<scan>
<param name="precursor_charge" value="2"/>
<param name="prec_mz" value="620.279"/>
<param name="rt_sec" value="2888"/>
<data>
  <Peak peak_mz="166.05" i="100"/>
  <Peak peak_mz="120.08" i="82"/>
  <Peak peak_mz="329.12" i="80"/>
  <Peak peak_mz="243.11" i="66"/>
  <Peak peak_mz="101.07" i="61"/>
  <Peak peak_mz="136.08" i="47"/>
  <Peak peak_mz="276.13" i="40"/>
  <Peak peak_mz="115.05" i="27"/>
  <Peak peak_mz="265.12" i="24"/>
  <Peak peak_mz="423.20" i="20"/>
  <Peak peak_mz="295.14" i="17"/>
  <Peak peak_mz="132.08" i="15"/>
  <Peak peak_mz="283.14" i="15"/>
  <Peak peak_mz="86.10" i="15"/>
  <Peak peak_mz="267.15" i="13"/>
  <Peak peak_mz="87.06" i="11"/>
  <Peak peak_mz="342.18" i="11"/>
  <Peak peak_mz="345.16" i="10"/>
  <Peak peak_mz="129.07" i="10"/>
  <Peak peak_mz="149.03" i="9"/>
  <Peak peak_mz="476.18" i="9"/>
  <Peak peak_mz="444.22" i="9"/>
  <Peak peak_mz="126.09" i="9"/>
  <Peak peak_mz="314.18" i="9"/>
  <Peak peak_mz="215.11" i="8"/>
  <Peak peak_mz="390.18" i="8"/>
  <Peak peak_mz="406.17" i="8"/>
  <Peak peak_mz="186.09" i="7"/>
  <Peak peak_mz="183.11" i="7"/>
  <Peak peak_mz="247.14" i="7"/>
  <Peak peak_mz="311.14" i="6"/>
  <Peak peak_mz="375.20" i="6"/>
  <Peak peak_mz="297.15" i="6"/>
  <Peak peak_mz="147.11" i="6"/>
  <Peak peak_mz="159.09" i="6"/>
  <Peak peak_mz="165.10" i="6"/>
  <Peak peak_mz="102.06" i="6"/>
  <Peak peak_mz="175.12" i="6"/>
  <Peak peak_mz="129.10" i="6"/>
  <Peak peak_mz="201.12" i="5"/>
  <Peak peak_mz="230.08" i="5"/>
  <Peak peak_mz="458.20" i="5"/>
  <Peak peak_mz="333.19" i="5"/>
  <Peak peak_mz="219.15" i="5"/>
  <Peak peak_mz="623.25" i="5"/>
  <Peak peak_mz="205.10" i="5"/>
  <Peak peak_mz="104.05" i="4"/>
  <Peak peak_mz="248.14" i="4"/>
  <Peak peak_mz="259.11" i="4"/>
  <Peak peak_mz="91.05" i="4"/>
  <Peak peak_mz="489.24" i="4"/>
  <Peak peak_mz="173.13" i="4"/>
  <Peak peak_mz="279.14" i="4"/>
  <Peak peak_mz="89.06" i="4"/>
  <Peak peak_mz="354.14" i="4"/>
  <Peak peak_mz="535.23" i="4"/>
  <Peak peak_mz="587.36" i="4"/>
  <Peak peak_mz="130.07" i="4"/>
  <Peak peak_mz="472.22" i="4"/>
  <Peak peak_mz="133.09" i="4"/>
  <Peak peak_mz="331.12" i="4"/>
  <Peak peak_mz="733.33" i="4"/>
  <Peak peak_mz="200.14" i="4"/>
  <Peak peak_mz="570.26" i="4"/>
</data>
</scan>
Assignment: GGQVFQFFYM[+15.9949]
How sure: 99%
PTMs: oxidation on M10
Formula: C60H78N12O15S
Calculated monoisotopic mass: 1238.5430 Da
Bond coverage: 8 of 9
Source protein: Larval serum protein 2 (Lsp2, Q24388)
Position in protein: 621-630
Taxon: Drosophila melanogaster
Neutral mass: 1238.543 Da
What each peak is: {"y1": 166.05, "y2": 329.12, "y3": 476.18, "y4": 623.25, "b2": 115.05, "b3": 243.11, "b4": 342.18, "b5": 489.24, "y1-CH4SO": 102.06, "y2-CH4SO": 265.12, "b5-NH3": 472.22, "a2": 87.06, "a3": 215.11, "a4": 314.18, "GQ internal": 186.09, "VF-CO internal": 219.15, "VF internal": 247.14, "FQ-CO internal": 248.14, "FF-CO internal": 267.15, "FQ internal": 276.13, "FY-CO internal": 283.14, "FF internal": 295.14, "FY internal": 311.14, "QVF internal": 375.20, "FQF internal": 423.20, "FFY internal": 458.20, "immonium Q": 101.07, "immonium M": 104.05, "immonium F": 120.08, "immonium Y": 136.08}

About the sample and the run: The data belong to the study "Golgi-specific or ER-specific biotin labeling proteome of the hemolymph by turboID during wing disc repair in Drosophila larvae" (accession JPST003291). Biological source: Drosophila melanogaster. Recorded for this sample: material: larval hemolymph; genotype: fat body Mgat2-V5-TurboID (Golgi-targeted); treatment: wing disc ablation. Proteolysis: trypsin. Note that the data were acquired on Q Exactive with HCD fragmentation.